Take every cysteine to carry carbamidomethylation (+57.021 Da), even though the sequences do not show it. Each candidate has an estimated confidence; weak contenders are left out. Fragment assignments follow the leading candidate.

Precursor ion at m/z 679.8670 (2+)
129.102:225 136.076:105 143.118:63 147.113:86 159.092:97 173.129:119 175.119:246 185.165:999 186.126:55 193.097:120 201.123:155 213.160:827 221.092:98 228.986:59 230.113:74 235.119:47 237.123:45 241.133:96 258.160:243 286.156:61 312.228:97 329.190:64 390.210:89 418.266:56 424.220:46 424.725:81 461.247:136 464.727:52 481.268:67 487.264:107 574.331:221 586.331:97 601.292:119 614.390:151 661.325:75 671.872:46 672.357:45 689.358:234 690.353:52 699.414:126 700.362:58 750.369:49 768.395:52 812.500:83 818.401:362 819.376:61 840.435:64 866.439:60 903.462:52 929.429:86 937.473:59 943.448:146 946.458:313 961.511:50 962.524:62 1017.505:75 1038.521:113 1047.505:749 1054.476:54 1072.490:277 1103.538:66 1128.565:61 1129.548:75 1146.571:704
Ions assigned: int. VT-CO (173.129); y1 (175.119); a2 (185.165); int. VT (201.123); b2 (213.160); int. TQ (230.113); b3 (312.228); y3 (390.210); y4 (461.247); y8-H2O 2+ (464.727); y5 (574.331); y6 (689.358); y7 (818.401); y8-NH3 (929.429); y8 (946.458); y9 (1047.505); y10-H2O (1128.565); y10-NH3 (1129.548); y10 (1146.571)
Proposed peptides:
1. VIVTQEDLATNR | 99%
PTMs: none
Formula: C57H99N17O21
Calculated mass: 1357.7201 Da
Share of listed intensity explained: 59%
Bonds covered: 9 of 11
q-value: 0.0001
Order not fixed by the main ion series: V1-I2, T10-N11

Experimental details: Recorded for this sample: organism: Metallosphaera javensis; material: whole cells; treatment: none (host monoculture). Digestion enzyme: trypsin. Run on Orbitrap Exploris 480, fragmented with HCD.